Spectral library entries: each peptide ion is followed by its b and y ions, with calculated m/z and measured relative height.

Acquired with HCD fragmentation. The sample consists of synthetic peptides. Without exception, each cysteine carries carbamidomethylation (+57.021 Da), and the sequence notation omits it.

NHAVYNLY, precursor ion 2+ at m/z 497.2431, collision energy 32
* 182.081 Th / 85 <y1>
* 252.109 Th / 53 <b2>
* 295.165 Th / 14 <y2>
* 323.146 Th / 84 <b3>
* 422.215 Th / 100 <b4>
* 585.278 Th / 53 <b5>
* 699.321 Th / 75 <b6>
* 812.405 Th / 16 <b7>

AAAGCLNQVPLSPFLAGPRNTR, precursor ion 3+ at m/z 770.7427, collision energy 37
* 143.081 Th / 8 <b2>
* 175.119 Th / 8 <y1>
* 214.119 Th / 3 <b3>
* 271.140 Th / 3 <b4>
* 276.167 Th / 2 <y2>
* 390.210 Th / 2 <y3>
* 431.171 Th / 3 <b5>
* 516.291 Th / 1 <y9++>
* 544.255 Th / 2 <b6>
* 564.817 Th / 12 <y10++>
* 608.333 Th / 10 <y11++>
* 643.363 Th / 1 <y5>
* 658.298 Th / 1 <b7>
* 664.875 Th / 4 <y12++>
* 700.385 Th / 3 <y6>
* 713.402 Th / 100 <y13++>
* 762.936 Th / 22 <y14++>
* 771.422 Th / 3 <y7>
* 786.356 Th / 1 <b8>
* 826.965 Th / 8 <y15++>
* 883.987 Th / 15 <y16++>
* 884.506 Th / 13 <y8>
* 940.529 Th / 8 <y17++>
* 1049.055 Th / 3 <y19++>
* 1084.573 Th / 2 <y20++>
* 1128.627 Th / 4 <y10>
* 1215.659 Th / 2 <y11>
* 1425.796 Th / 5 <y13>

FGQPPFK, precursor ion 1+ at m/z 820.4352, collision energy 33
* 147.113 Th / 2 <y1>
* 205.097 Th / 2 <b2>
* 294.181 Th / 3 <y2>
* 333.156 Th / 10 <b3>
* 391.234 Th / 16 <y3>
* 430.208 Th / 3 <b4>
* 488.287 Th / 100 <y4>
* 527.261 Th / 1 <b5>
* 673.367 Th / 2 <y6>
* 674.330 Th / 2 <b6>

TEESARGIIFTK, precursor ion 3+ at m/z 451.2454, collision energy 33
* 147.113 Th / 49 <y1>
* 231.098 Th / 37 <b2>
* 248.160 Th / 53 <y2>
* 360.140 Th / 1 <b3>
* 395.229 Th / 24 <y3>
* 453.282 Th / 6 <y8++>
* 496.798 Th / 35 <y9++>
* 508.313 Th / 8 <y4>
* 561.319 Th / 100 <y10++>
* 625.841 Th / 52 <y11++>
* 678.419 Th / 5 <y6>
* 844.416 Th / 6 <b8>
* 957.500 Th / 15 <b9>
* 992.589 Th / 2 <y9>
* 1104.568 Th / 8 <b10>

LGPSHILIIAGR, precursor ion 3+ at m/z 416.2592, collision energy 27
* 171.113 Th / 18 <b2>
* 175.119 Th / 6 <y1>
* 208.634 Th / 5 <y4++>
* 232.140 Th / 10 <y2>
* 303.178 Th / 44 <y3>
* 359.716 Th / 5 <b7++>
* 416.262 Th / 91 <y4>
* 446.790 Th / 25 <y8++>
* 490.306 Th / 9 <y9++>
* 492.257 Th / 22 <b5>
* 529.346 Th / 45 <y5>
* 538.832 Th / 30 <y10++>
* 567.343 Th / 100 <y11++>
* 605.341 Th / 19 <b6>
* 642.430 Th / 52 <y6>
* 718.425 Th / 21 <b7>
* 755.514 Th / 24 <y7>
* 831.509 Th / 10 <b8>
* 892.573 Th / 3 <y8>
* 979.605 Th / 5 <y9>

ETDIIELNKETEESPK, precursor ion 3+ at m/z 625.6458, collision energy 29
* 147.113 Th / 2 <y1>
* 231.098 Th / 5 <b2>
* 244.166 Th / 11 <y2>
* 331.198 Th / 6 <y3>
* 346.124 Th / 4 <b3>
* 459.209 Th / 2 <b4>
* 460.240 Th / 4 <y4>
* 474.238 Th / 3 <y8++>
* 531.259 Th / 11 <y9++>
* 587.801 Th / 21 <y10++>
* 589.283 Th / 4 <y5>
* 643.827 Th / 14 <b11++>
* 652.322 Th / 58 <y11++>
* 690.330 Th / 10 <y6>
* 708.864 Th / 100 <y12++>
* 765.406 Th / 12 <y13++>
* 814.419 Th / 2 <b7>
* 819.373 Th / 12 <y7>
* 822.920 Th / 26 <y14++>
* 873.444 Th / 5 <y15++>
* 947.468 Th / 5 <y8>
* 1061.511 Th / 6 <y9>
* 1174.595 Th / 4 <y10>
* 1303.638 Th / 2 <y11>

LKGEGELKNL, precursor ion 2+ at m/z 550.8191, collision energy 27
* 132.102 Th / 7 <y1>
* 242.186 Th / 27 <b2>
* 246.145 Th / 22 <y2>
* 299.208 Th / 2 <b3>
* 374.240 Th / 10 <y3>
* 428.250 Th / 14 <b4>
* 485.272 Th / 30 <b5>
* 487.324 Th / 10 <y4>
* 494.277 Th / 56 <y9++>
* 614.314 Th / 17 <b6>
* 673.388 Th / 11 <y6>
* 727.398 Th / 19 <b7>
* 802.430 Th / 4 <y7>
* 855.493 Th / 38 <b8>
* 859.452 Th / 100 <y8>
* 987.547 Th / 6 <y9>

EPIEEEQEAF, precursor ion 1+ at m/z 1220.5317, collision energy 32
* 166.086 Th / 23 <y1>
* 227.103 Th / 20 <b2>
* 237.123 Th / 15 <y2>
* 340.187 Th / 71 <b3>
* 366.166 Th / 3 <y3>
* 469.229 Th / 100 <b4>
* 494.225 Th / 5 <y4>
* 598.272 Th / 74 <b5>
* 727.314 Th / 38 <b6>
* 855.373 Th / 33 <b7>
* 984.416 Th / 15 <b8>
* 1055.453 Th / 6 <b9>